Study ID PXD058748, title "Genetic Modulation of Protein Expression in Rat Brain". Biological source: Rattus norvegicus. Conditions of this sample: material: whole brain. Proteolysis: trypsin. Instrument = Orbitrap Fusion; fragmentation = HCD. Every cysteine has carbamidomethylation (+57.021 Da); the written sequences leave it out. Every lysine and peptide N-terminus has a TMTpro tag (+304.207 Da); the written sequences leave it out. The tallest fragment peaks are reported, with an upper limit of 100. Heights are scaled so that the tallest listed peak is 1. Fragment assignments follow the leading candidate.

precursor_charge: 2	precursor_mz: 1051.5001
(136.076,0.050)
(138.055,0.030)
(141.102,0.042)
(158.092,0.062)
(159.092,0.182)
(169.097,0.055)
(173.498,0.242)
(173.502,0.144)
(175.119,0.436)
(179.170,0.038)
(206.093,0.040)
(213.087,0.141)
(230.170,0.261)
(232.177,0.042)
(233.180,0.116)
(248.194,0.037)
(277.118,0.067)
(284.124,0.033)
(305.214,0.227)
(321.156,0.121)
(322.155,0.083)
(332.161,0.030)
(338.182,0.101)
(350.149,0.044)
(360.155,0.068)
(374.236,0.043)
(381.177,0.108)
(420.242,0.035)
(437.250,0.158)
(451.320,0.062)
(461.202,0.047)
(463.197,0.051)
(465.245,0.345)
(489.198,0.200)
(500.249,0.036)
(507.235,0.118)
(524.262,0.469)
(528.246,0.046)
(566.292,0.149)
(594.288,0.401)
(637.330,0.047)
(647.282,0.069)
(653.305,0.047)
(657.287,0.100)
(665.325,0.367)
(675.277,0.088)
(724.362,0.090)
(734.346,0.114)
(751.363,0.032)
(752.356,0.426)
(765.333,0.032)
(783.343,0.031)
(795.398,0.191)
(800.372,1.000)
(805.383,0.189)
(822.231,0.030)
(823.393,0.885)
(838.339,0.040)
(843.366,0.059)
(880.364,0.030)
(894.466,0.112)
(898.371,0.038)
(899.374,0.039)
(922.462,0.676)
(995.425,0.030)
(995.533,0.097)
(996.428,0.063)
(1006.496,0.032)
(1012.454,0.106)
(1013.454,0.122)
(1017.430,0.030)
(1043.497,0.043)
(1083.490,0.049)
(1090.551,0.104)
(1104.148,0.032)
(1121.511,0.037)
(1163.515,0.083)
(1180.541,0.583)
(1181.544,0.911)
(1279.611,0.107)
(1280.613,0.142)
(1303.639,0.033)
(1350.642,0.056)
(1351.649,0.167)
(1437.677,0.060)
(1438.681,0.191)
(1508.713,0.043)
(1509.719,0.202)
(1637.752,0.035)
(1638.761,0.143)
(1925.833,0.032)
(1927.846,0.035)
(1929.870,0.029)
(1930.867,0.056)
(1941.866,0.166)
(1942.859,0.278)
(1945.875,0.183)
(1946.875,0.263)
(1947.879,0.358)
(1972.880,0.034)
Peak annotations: {"175.119": "y1 +R", "338.182": "y2 +Y", "524.262": "y3 +W", "653.305": "y4 +E", "800.372": "y5 +F", "1012.454": "y7 +PD", "1083.490": "y8 +A", "1180.541": "y9 +P", "1279.611": "y10 +V", "1350.642": "y11 +A", "1437.677": "y12 +S", "1508.713": "y13 +A", "1637.752": "y14 +E", "465.245": "b1 +C", "594.288": "b2 +E", "665.325": "b3 +A", "752.356": "b4 +S", "823.393": "b5 +A", "922.462": "b6 +V", "1090.551": "b8 +PA", "158.092": "y1-17", "321.156": "y2-17", "507.235": "y3-17", "783.343": "y5-17", "898.371": "y6-17", "995.425": "y7-17", "1163.515": "y9-17", "734.346": "b4-18", "805.383": "b5-18", "437.250": "a1", "566.292": "a2", "637.330": "a3", "724.362": "a4", "795.398": "a5", "894.466": "a6", "141.102": "internal PA-28", "169.097": "internal PA", "213.087": "internal PD", "277.118": "internal FE", "284.124": "internal APD", "322.155": "internal WY-28", "350.149": "internal WY", "360.155": "internal PDF", "381.177": "internal PAPD", "463.197": "internal FEW", "489.198": "internal PDFE", "528.246": "internal PAPDF", "657.287": "internal PAPDFE", "675.277": "internal PDFEW", "838.339": "internal PDFEWY", "136.076": "immonium Y", "159.092": "immonium W", "305.214": "tag ion", "899.374": "y6-17 iso1", "1013.454": "y7 iso1", "1280.613": "y10 iso1"}
Top candidate: CEASAVPAPDFEWYR
Match probability: 99%
Formula: C89[13C]7H137N21[15N]2O28S | Monoisotopic mass: 2100.9900 Da | Source protein: Limbic system-associated membrane protein (Lsamp, Q62813) | Residues: 239-253 | Precursor neutral mass: 2100.986 Da | Order not shown by the fragments: P9-D10